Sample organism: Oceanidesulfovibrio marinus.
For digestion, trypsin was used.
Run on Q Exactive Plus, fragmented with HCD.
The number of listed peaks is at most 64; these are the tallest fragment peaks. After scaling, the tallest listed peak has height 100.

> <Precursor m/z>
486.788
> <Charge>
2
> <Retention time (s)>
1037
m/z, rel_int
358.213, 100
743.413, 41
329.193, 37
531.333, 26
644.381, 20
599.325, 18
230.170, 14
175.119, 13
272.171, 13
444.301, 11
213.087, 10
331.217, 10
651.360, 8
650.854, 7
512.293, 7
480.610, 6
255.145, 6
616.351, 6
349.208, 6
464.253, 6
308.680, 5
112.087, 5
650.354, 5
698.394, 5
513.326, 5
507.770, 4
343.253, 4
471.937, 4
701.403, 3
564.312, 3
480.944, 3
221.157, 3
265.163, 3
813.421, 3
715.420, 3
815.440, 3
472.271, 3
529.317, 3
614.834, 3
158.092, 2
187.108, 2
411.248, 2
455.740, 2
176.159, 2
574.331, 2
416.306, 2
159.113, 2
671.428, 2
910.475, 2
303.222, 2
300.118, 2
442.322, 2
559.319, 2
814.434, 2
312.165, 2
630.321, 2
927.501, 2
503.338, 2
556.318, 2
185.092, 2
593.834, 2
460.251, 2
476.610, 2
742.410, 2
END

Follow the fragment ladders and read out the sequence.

Taking the precursor at m/z 486.788 with its charge of 2+, we get a neutral mass of 971.561 Da.

y series from the C-terminal end, starting value H2O + H+ (19.018):
y1 175.119: +156.101 = R
y2 272.171: +97.052 = P
y3 329.193: +57.022 = G
y ion 630.321: +301.128 = a stretch of undetermined residues
What remains between the final y ion and the whole peptide (MH+)? 342.25 = L/I with the terminal +229.16

Beginning at a proton (1.007), read the b ions from the N-terminus:
b1 343.253: +342.246 = L/I with the terminal +229.16
b2 442.322: +99.069 = V
b4 644.381: +202.059 = a mass that would fit A + M, or D + S
b5 701.403: +57.022 = G
Last b ion to MH+ minus water: 253.16 = a mass that would fit P + R

The steps fix [TMT6plex]-LV{202.059}GPR, where a mass stands for residues that they leave open. L is written for L/I.

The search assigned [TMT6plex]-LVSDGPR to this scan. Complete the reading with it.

SD weighs 202.059, for the gap of 202.059.
Whole peptide: calculated 971.560 Da, measured 971.561.

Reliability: near certain
Annotated peaks: y1+ (175.12); y2+ (272.17); y3+ (329.19); y6+ (630.32); b1+ (343.25); b2+ (442.32); b4+ (644.38); b5+ (701.40); y1-NH3+ (158.09); y2-NH3+ (255.15); y3-NH3+ (312.17); imm. R-NH3 (112.09); whole tag (230.17)
Likely interfering peptide: [TMT6plex]-TLSPDVSTRPR [z=3] - b2+ (444.30); y4+ (529.32); b3+ (531.33); y5+ (616.35); y6+ (715.42); b5+ (743.41); y8+ (927.50)